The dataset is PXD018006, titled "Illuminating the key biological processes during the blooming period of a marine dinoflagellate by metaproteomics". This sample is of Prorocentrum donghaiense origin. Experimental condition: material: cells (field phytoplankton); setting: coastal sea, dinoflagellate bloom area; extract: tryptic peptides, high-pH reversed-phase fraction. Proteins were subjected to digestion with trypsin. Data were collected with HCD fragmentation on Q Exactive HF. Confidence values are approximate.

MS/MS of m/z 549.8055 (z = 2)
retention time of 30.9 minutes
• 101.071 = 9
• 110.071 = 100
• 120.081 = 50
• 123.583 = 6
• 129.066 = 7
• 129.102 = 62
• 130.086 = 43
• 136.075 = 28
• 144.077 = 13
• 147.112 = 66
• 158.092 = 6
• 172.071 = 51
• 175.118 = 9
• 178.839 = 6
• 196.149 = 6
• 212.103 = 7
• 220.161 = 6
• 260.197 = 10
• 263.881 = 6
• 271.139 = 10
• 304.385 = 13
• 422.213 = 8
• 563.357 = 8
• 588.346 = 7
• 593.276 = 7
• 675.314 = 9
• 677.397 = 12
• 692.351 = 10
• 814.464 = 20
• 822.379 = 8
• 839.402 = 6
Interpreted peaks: 101.07: Q immonium, 110.07: H immonium, 120.08: F immonium, 129.10: y1-H2O, 130.09: y1-NH3, 144.08: a1, 147.11: y1, 172.07: b1, 260.20: y2, 271.14: internal NGV, 422.21: b3, 563.36: y5, 593.28: b5, 675.31: b6-NH3, 677.40: y6, 692.35: b6, 814.46: y7, 822.38: b7-NH3, 839.40: b7
Possible peptides: {"[+43.0058]-QLHNGVFLK": "90%"}
Modified residues: carbamylation on the N-terminus | Calculated monoisotopic mass: 1097.5982 Da | Error: -1.6 ppm | Bonds covered: 8 of 8 | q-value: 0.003 | Observed mass: 1097.596 Da | Order not shown by the fragments: none